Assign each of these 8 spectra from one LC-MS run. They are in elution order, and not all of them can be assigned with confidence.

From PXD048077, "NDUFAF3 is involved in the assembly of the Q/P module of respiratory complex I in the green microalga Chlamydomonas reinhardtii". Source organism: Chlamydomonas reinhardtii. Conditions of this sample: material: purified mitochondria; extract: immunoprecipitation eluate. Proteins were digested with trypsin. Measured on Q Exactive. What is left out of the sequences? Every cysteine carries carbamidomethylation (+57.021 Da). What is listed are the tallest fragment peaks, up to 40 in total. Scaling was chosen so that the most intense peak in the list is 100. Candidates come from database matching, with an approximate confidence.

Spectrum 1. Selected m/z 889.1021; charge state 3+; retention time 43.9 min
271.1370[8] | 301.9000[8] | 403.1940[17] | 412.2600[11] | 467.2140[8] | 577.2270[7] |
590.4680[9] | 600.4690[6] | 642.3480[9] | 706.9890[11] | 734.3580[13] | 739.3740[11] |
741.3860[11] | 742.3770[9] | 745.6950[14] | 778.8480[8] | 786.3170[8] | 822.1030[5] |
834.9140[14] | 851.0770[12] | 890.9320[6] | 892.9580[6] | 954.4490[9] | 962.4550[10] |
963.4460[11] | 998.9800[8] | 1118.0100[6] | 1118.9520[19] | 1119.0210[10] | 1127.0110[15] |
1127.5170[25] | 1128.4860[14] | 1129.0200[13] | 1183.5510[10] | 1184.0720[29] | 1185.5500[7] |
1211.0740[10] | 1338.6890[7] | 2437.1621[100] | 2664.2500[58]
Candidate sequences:
#1 VQALEEANN[+0.9840]DLEN[+0.9840]KIQDWYDKK	very weak, 30%
#2 VQALEEAN[+0.9840]NDLEN[+0.9840]KIQDWYDKK	very weak, 25%
#3 VQALEEANN[+0.9840]DLENKIQ[+0.9840]DWYDKK	very weak, 10%
#4 VQALEEAN[+0.9840]NDLENKIQ[+0.9840]DWYDKK	very weak, 10%
#5 something unlisted	very weak, 25%
Positional isomers that this scan does not fully resolve.
Fragment assignments under the best match:
271.1370[8] "unassigned" | 301.9000[8] "unassigned" | 403.1940[17] "unassigned" | 412.2600[11] "b4" | 467.2140[8] "unassigned" | 577.2270[7] "unassigned" |
590.4680[9] "unassigned" | 600.4690[6] "unassigned" | 642.3480[9] "unassigned" | 706.9890[11] "unassigned" | 734.3580[13] "y11++" | 739.3740[11] "y5" |
741.3860[11] "b7" | 742.3770[9] "unassigned" | 745.6950[14] "unassigned" | 778.8480[8] "unassigned" | 786.3170[8] "unassigned" | 822.1030[5] "unassigned" |
834.9140[14] "unassigned" | 851.0770[12] "unassigned" | 890.9320[6] "unassigned" | 892.9580[6] "unassigned" | 954.4490[9] "y15-NH3++" | 962.4550[10] "unassigned" |
963.4460[11] "unassigned" | 998.9800[8] "unassigned" | 1118.0100[6] "unassigned" | 1118.9520[19] "unassigned" | 1119.0210[10] "y18-NH3++" | 1127.0110[15] "unassigned" |
1127.5170[25] "y18++" | 1128.4860[14] "unassigned" | 1129.0200[13] "unassigned" | 1183.5510[10] "unassigned" | 1184.0720[29] "y19++" | 1185.5500[7] "unassigned" |
1211.0740[10] "y20-NH3++" | 1338.6890[7] "y10" | 2437.1621[100] "unassigned" | 2664.2500[58] "unassigned"

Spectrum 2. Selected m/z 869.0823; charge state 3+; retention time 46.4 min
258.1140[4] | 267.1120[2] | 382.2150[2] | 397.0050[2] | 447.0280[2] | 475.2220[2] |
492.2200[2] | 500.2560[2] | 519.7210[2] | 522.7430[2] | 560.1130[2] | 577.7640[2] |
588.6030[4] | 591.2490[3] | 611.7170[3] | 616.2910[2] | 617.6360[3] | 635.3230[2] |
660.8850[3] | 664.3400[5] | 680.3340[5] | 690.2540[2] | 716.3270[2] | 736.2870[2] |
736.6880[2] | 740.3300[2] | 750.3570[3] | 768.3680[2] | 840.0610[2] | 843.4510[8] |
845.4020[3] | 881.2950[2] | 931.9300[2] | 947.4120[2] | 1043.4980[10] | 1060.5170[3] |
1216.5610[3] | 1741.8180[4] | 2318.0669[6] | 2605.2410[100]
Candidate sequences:
#1 SSIAGAEKVPMSQFEPHEYLNDR	weak, 60%
#2 something unlisted	weak, 40%
Fragment assignments:
258.1140[4] "unassigned" | 267.1120[2] "unassigned" | 382.2150[2] "unassigned" | 397.0050[2] "unassigned" | 447.0280[2] "unassigned" | 475.2220[2] "unassigned" |
492.2200[2] "unassigned" | 500.2560[2] "unassigned" | 519.7210[2] "unassigned" | 522.7430[2] "unassigned" | 560.1130[2] "unassigned" | 577.7640[2] "y9-H2O++" |
588.6030[4] "unassigned" | 591.2490[3] "unassigned" | 611.7170[3] "unassigned" | 616.2910[2] "b7" | 617.6360[3] "unassigned" | 635.3230[2] "unassigned" |
660.8850[3] "unassigned" | 664.3400[5] "unassigned" | 680.3340[5] "y5" | 690.2540[2] "unassigned" | 716.3270[2] "unassigned" | 736.2870[2] "unassigned" |
736.6880[2] "unassigned" | 740.3300[2] "unassigned" | 750.3570[3] "unassigned" | 768.3680[2] "unassigned" | 840.0610[2] "unassigned" | 843.4510[8] "b9" |
845.4020[3] "unassigned" | 881.2950[2] "unassigned" | 931.9300[2] "unassigned" | 947.4120[2] "unassigned" | 1043.4980[10] "y8" | 1060.5170[3] "unassigned" |
1216.5610[3] "unassigned" | 1741.8180[4] "unassigned" | 2318.0669[6] "y20" | 2605.2410[100] "unassigned"

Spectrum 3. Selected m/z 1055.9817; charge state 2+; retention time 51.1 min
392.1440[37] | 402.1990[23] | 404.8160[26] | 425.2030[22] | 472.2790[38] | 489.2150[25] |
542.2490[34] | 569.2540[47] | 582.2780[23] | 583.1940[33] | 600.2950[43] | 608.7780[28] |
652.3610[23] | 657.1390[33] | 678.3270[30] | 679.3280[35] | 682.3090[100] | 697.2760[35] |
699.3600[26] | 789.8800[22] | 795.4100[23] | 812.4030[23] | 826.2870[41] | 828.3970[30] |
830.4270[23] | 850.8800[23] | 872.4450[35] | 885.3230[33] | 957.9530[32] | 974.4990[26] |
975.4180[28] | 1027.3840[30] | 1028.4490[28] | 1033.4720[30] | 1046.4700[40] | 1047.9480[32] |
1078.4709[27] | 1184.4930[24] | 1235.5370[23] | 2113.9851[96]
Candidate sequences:
#1 ELEVEVEN[+0.9840]MGGQLNAYTGR[+0.9840]	very weak, 20%
#2 ELEVEVEN[+0.9840]MGGQLN[+0.9840]AYTGR	very weak, 10%
#3 ELEVEVENMGGQ[+0.9840]LN[+0.9840]AYTGR	very weak, 5%
#4 something unlisted	moderate, 65%
Positional isomers that this scan does not fully resolve.
Fragment assignments under the best match:
392.1440[37] "unassigned" | 402.1990[23] "unassigned" | 404.8160[26] "unassigned" | 425.2030[22] "unassigned" | 472.2790[38] "unassigned" | 489.2150[25] "unassigned" |
542.2490[34] "unassigned" | 569.2540[47] "unassigned" | 582.2780[23] "b5-H2O" | 583.1940[33] "unassigned" | 600.2950[43] "b5" | 608.7780[28] "unassigned" |
652.3610[23] "unassigned" | 657.1390[33] "unassigned" | 678.3270[30] "unassigned" | 679.3280[35] "unassigned" | 682.3090[100] "y6" | 697.2760[35] "unassigned" |
699.3600[26] "b6" | 789.8800[22] "unassigned" | 795.4100[23] "y7" | 812.4030[23] "unassigned" | 826.2870[41] "unassigned" | 828.3970[30] "b7" |
830.4270[23] "unassigned" | 850.8800[23] "unassigned" | 872.4450[35] "unassigned" | 885.3230[33] "unassigned" | 957.9530[32] "unassigned" | 974.4990[26] "unassigned" |
975.4180[28] "unassigned" | 1027.3840[30] "unassigned" | 1028.4490[28] "unassigned" | 1033.4720[30] "unassigned" | 1046.4700[40] "unassigned" | 1047.9480[32] "unassigned" |
1078.4709[27] "unassigned" | 1184.4930[24] "unassigned" | 1235.5370[23] "unassigned" | 2113.9851[96] "unassigned"

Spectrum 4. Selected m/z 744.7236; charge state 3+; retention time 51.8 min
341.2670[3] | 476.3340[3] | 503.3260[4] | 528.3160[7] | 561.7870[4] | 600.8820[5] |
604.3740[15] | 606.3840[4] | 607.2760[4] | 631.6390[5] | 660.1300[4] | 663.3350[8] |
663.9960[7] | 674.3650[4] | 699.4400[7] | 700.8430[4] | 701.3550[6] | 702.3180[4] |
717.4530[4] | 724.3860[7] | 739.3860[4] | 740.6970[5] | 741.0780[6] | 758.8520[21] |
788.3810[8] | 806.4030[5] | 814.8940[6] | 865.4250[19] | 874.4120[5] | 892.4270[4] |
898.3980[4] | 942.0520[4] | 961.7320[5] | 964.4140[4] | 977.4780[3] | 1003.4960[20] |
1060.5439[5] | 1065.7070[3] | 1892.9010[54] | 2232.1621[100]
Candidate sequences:
#1 LLLYTLN[+0.9840]GGRDEVSGDQVGPK	weak, 60%
#2 LLLYTLNGGRDEVSGDQ[+0.9840]VGPK	very weak, 15%
#3 something unlisted	very weak, 25%
Positional isomers that this scan does not fully resolve.
Fragment assignments under the best match:
341.2670[3] "unassigned" | 476.3340[3] "unassigned" | 503.3260[4] "b4" | 528.3160[7] "y5" | 561.7870[4] "unassigned" | 600.8820[5] "unassigned" |
604.3740[15] "b5" | 606.3840[4] "unassigned" | 607.2760[4] "unassigned" | 631.6390[5] "y18+++" | 660.1300[4] "unassigned" | 663.3350[8] "y13-H2O++" |
663.9960[7] "unassigned" | 674.3650[4] "unassigned" | 699.4400[7] "b6-H2O" | 700.8430[4] "y14++" | 701.3550[6] "unassigned" | 702.3180[4] "unassigned" |
717.4530[4] "b6" | 724.3860[7] "unassigned" | 739.3860[4] "unassigned" | 740.6970[5] "unassigned" | 741.0780[6] "unassigned" | 758.8520[21] "unassigned" |
788.3810[8] "unassigned" | 806.4030[5] "unassigned" | 814.8940[6] "y16++" | 865.4250[19] "y17++" | 874.4120[5] "unassigned" | 892.4270[4] "unassigned" |
898.3980[4] "unassigned" | 942.0520[4] "unassigned" | 961.7320[5] "unassigned" | 964.4140[4] "unassigned" | 977.4780[3] "unassigned" | 1003.4960[20] "y19++" |
1060.5439[5] "unassigned" | 1065.7070[3] "unassigned" | 1892.9010[54] "y18" | 2232.1621[100] "prec"

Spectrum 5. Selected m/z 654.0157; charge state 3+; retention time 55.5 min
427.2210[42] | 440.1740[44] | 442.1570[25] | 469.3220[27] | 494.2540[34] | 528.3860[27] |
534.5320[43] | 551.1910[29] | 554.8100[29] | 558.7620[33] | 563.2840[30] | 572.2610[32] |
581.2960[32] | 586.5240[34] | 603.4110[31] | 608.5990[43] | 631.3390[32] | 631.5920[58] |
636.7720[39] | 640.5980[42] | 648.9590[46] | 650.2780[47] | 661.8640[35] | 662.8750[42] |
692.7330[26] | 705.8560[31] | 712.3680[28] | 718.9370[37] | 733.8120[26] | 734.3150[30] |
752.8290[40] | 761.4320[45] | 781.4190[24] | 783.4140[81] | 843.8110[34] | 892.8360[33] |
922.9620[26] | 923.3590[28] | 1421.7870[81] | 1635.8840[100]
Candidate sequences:
#1 AN[-17.0265]GVDVVTLGQYMRPTKK	very weak, 35%
#2 something unlisted	moderate, 65%
Fragment assignments:
427.2210[42] "unassigned" | 440.1740[44] "b5" | 442.1570[25] "unassigned" | 469.3220[27] "unassigned" | 494.2540[34] "unassigned" | 528.3860[27] "unassigned" |
534.5320[43] "unassigned" | 551.1910[29] "unassigned" | 554.8100[29] "unassigned" | 558.7620[33] "unassigned" | 563.2840[30] "unassigned" | 572.2610[32] "unassigned" |
581.2960[32] "unassigned" | 586.5240[34] "unassigned" | 603.4110[31] "unassigned" | 608.5990[43] "unassigned" | 631.3390[32] "unassigned" | 631.5920[58] "unassigned" |
636.7720[39] "unassigned" | 640.5980[42] "unassigned" | 648.9590[46] "unassigned" | 650.2780[47] "unassigned" | 661.8640[35] "y11++" | 662.8750[42] "unassigned" |
692.7330[26] "unassigned" | 705.8560[31] "unassigned" | 712.3680[28] "unassigned" | 718.9370[37] "unassigned" | 733.8120[26] "unassigned" | 734.3150[30] "unassigned" |
752.8290[40] "unassigned" | 761.4320[45] "unassigned" | 781.4190[24] "unassigned" | 783.4140[81] "unassigned" | 843.8110[34] "unassigned" | 892.8360[33] "unassigned" |
922.9620[26] "unassigned" | 923.3590[28] "unassigned" | 1421.7870[81] "y12" | 1635.8840[100] "y14"

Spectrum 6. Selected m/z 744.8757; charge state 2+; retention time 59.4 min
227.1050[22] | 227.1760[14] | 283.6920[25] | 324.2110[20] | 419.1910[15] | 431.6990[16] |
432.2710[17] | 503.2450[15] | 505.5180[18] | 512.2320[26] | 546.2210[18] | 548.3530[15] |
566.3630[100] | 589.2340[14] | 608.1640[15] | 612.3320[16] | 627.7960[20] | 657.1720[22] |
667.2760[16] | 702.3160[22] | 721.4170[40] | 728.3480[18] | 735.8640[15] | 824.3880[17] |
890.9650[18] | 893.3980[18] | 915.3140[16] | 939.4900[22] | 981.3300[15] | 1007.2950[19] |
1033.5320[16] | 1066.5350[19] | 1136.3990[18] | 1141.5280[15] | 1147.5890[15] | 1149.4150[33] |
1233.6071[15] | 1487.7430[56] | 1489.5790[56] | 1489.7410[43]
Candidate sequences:
#1 FGAFEN[+0.9840]TVQAIYK	weak, 45%
#2 something unlisted	weak, 55%
Fragment assignments:
227.1050[22] "unassigned" | 227.1760[14] "unassigned" | 283.6920[25] "unassigned" | 324.2110[20] "unassigned" | 419.1910[15] "unassigned" | 431.6990[16] "unassigned" |
432.2710[17] "unassigned" | 503.2450[15] "unassigned" | 505.5180[18] "unassigned" | 512.2320[26] "unassigned" | 546.2210[18] "unassigned" | 548.3530[15] "unassigned" |
566.3630[100] "unassigned" | 589.2340[14] "unassigned" | 608.1640[15] "unassigned" | 612.3320[16] "unassigned" | 627.7960[20] "unassigned" | 657.1720[22] "unassigned" |
667.2760[16] "b6" | 702.3160[22] "unassigned" | 721.4170[40] "y6" | 728.3480[18] "unassigned" | 735.8640[15] "prec-H2O++" | 824.3880[17] "unassigned" |
890.9650[18] "unassigned" | 893.3980[18] "unassigned" | 915.3140[16] "unassigned" | 939.4900[22] "unassigned" | 981.3300[15] "unassigned" | 1007.2950[19] "unassigned" |
1033.5320[16] "unassigned" | 1066.5350[19] "y9" | 1136.3990[18] "unassigned" | 1141.5280[15] "unassigned" | 1147.5890[15] "unassigned" | 1149.4150[33] "unassigned" |
1233.6071[15] "unassigned" | 1487.7430[56] "unassigned" | 1489.5790[56] "unassigned" | 1489.7410[43] "unassigned"

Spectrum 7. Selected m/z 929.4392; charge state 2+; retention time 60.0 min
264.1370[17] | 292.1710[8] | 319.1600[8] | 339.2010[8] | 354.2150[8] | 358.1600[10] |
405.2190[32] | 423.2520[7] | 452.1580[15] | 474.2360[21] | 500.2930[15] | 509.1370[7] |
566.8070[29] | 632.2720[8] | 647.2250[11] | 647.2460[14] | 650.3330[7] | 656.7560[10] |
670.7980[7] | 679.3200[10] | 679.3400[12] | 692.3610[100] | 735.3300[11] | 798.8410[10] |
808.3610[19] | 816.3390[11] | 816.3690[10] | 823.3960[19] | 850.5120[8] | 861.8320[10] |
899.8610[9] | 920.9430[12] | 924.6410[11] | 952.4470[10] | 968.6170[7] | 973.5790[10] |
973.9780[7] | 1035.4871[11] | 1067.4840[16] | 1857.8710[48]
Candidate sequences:
#1 IIYQCLN[+0.9840]EMPDGLYK	strong, 95%
Theoretical neutral mass: 1856.8689 Da; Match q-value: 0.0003; Source protein: NADH dehydrogenase subunit 7 (CHLRE_09g405850v5, Q6V9A8); Species: Chlamydomonas reinhardtii
Fragment assignments:
264.1370[17] "unassigned" | 292.1710[8] "unassigned" | 319.1600[8] "unassigned" | 339.2010[8] "unassigned" | 354.2150[8] "unassigned" | 358.1600[10] "int LN[+0.9840]E" |
405.2190[32] "unassigned" | 423.2520[7] "y3" | 452.1580[15] "int YQC" | 474.2360[21] "unassigned" | 500.2930[15] "b4-H2O" | 509.1370[7] "unassigned" |
566.8070[29] "unassigned" | 632.2720[8] "unassigned" | 647.2250[11] "unassigned" | 647.2460[14] "unassigned" | 650.3330[7] "unassigned" | 656.7560[10] "unassigned" |
670.7980[7] "y11++" | 679.3200[10] "unassigned" | 679.3400[12] "unassigned" | 692.3610[100] "y6" | 735.3300[11] "unassigned" | 798.8410[10] "unassigned" |
808.3610[19] "unassigned" | 816.3390[11] "unassigned" | 816.3690[10] "y13++" | 823.3960[19] "y7" | 850.5120[8] "unassigned" | 861.8320[10] "unassigned" |
899.8610[9] "unassigned" | 920.9430[12] "prec-NH3++" | 924.6410[11] "unassigned" | 952.4470[10] "y8" | 968.6170[7] "unassigned" | 973.5790[10] "unassigned" |
973.9780[7] "unassigned" | 1035.4871[11] "b8" | 1067.4840[16] "y9" | 1857.8710[48] "prec"

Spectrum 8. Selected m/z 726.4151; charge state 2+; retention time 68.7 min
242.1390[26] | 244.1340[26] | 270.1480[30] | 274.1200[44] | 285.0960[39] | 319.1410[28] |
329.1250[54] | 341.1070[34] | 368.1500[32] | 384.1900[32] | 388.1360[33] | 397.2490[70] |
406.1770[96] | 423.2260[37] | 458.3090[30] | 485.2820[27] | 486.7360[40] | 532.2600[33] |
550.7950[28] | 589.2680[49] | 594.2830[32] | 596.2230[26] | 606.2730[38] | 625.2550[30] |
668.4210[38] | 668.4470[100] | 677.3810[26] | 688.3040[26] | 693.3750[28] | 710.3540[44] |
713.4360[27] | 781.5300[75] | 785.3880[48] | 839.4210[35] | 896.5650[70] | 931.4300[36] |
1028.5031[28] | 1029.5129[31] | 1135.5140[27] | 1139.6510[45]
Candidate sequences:
#1 VGGVS[+27.9949]QDLPIGLLR	weak, 40%
#2 something unlisted	weak, 60%
Fragment assignments:
242.1390[26] "unassigned" | 244.1340[26] "unassigned" | 270.1480[30] "unassigned" | 274.1200[44] "unassigned" | 285.0960[39] "unassigned" | 319.1410[28] "unassigned" |
329.1250[54] "unassigned" | 341.1070[34] "unassigned" | 368.1500[32] "unassigned" | 384.1900[32] "unassigned" | 388.1360[33] "unassigned" | 397.2490[70] "unassigned" |
406.1770[96] "unassigned" | 423.2260[37] "unassigned" | 458.3090[30] "y4" | 485.2820[27] "unassigned" | 486.7360[40] "unassigned" | 532.2600[33] "unassigned" |
550.7950[28] "unassigned" | 589.2680[49] "unassigned" | 594.2830[32] "unassigned" | 596.2230[26] "unassigned" | 606.2730[38] "unassigned" | 625.2550[30] "unassigned" |
668.4210[38] "unassigned" | 668.4470[100] "y6" | 677.3810[26] "unassigned" | 688.3040[26] "unassigned" | 693.3750[28] "unassigned" | 710.3540[44] "unassigned" |
713.4360[27] "unassigned" | 781.5300[75] "y7" | 785.3880[48] "unassigned" | 839.4210[35] "unassigned" | 896.5650[70] "y8" | 931.4300[36] "unassigned" |
1028.5031[28] "unassigned" | 1029.5129[31] "unassigned" | 1135.5140[27] "unassigned" | 1139.6510[45] "y10"